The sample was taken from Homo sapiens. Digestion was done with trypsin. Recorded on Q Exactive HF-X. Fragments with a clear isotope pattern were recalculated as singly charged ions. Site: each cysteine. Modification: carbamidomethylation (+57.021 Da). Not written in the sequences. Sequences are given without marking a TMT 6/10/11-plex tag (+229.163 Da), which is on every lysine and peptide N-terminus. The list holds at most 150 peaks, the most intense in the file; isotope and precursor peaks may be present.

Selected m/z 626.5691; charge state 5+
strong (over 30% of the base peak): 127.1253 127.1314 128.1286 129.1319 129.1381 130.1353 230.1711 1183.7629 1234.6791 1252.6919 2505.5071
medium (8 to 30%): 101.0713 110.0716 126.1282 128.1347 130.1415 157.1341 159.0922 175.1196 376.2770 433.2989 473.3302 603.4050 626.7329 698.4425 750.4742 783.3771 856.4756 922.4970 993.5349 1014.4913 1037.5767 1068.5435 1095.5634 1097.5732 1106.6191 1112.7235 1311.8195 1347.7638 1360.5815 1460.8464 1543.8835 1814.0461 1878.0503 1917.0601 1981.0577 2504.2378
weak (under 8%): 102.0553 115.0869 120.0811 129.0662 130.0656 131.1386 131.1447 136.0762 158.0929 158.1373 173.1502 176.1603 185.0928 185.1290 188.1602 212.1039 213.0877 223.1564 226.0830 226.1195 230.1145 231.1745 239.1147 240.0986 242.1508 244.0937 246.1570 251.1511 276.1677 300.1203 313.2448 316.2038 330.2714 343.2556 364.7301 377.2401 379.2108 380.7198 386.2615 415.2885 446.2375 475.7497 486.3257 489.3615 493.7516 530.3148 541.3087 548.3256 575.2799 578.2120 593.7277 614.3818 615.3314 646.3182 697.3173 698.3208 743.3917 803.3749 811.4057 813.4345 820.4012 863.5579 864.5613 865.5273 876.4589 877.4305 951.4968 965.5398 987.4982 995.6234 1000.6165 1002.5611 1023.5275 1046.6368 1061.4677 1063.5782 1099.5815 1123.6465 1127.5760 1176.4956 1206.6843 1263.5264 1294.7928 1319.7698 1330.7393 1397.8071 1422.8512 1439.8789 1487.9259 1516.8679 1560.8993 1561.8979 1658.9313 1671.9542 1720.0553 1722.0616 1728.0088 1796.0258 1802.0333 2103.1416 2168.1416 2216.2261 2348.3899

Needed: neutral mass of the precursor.
It comes to 3127.809 Da, via (m/z − 1.00728) × 5.

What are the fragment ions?
  230.17 whole tag
  1234.68 b8
  129.13 reporter
  128.13 reporter
  127.13 reporter
  130.14 reporter
  1183.76 y7
  127.13 reporter
  129.14 reporter
  993.53 b6
  1347.76 b9
  126.13 reporter
  473.33 y2
  130.14 reporter
  110.07 immonium H
  128.13 reporter
  1106.62 b7
  376.28 y1
  1112.72 y6
  1311.82 y8
  698.44 y4
  856.48 b5
  1037.58 b16^2
  101.07 immonium Q
  1460.85 b10
  1543.88 b11-H2O
  965.54 a6
  231.17 whole tag isotope
  743.39 b4
  1294.79 y8-NH3
  1206.68 a8
  1319.77 a9
  1422.85 y9-NH3
  486.33 internal-AGK
  1439.88 y9
  379.21 internal-QLH
  614.38 internal-QAGK
  102.06 immonium E
  131.14 reporter
  1671.95 b12-H2O
  1330.74 b9-NH3
  615.33 b3
  131.14 reporter

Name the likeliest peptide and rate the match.
- QQEQLHLQLLTQQQAGKPQPK (confidence 0.99)

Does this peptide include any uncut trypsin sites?
The peptide contains none.

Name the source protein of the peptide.
Forkhead box protein P4 (FOXP4, Q8IVH2), residues 149 to 169.

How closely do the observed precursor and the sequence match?
The mass error is +0.5 ppm, as the calculated m/z is 626.5688.

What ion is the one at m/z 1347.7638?
m/z: 1347.7638 | Ion: b9 | Description: the first 9 residues (QQEQLHLQL), charge 1+